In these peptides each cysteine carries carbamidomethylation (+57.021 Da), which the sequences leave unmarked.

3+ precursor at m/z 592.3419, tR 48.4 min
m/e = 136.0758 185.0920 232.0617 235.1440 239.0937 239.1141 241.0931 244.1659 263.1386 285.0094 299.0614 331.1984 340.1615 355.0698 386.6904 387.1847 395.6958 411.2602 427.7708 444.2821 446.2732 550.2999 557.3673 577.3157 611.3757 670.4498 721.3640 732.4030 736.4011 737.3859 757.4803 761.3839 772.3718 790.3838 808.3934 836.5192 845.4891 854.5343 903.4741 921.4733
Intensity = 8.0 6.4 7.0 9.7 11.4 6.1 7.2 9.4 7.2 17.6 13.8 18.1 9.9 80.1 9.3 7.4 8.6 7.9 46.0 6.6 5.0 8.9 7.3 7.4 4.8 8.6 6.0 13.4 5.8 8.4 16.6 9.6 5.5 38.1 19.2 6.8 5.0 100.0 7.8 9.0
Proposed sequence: THTPINGSLPSLLLSPK
Confidence: very high
Chemical formula: C80H135N21O24; Precursor mass error: +2.8 ppm; Cleavages seen: 12 of 16; Precursor neutral mass: 1774.004 Da; Order not shown by the fragments: T1-H2, P4-I5, N6-G7, P16-K17
Peak annotations:
244.1659 y(2) +PK
331.1984 y(3) +S
444.2821 y(4) +L
557.3673 y(5) +L
670.4498 y(6) +L
757.4803 y(7) +S
854.5343 y(8) +P
427.7708 y(8)²⁺
239.1141 b(2) +TH
340.1615 b(3) +T
550.2999 b(5) +PI
721.3640 b(7) +NG
808.3934 b(8) +S
921.4733 b(9) +L
836.5192 y(8)-H2O
790.3838 b(8)-H2O
395.6958 b(8)-H2O²⁺
903.4741 b(9)-H2O
185.0920 int. PS
411.2602 int. LPSL
611.3757 int. PSLLLS

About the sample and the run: Source organism: Homo sapiens. MS2 fragmentation method: HCD.